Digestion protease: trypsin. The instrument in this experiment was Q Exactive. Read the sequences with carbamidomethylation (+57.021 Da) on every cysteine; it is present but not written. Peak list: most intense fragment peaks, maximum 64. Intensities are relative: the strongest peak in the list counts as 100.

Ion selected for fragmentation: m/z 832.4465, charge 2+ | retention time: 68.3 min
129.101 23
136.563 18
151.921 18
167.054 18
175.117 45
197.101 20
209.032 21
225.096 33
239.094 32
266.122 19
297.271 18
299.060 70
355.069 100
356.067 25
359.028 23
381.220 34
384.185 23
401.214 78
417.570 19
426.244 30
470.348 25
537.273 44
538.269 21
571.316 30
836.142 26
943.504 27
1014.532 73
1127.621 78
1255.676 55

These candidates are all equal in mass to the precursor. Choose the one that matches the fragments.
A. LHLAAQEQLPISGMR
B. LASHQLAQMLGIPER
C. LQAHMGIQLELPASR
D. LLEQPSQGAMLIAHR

The answer is LASHQLAQMLGIPER, option B.

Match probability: 99%
Interpreted peaks:
  175.117 y1
  197.101 internal SH-CO
  225.096 internal SH
  266.122 internal HQ
  384.185 y3-NH3
  401.214 y3
  537.273 b5
  571.316 y5
  943.504 y8
  1014.532 y9
  1127.621 y10
  1255.676 y11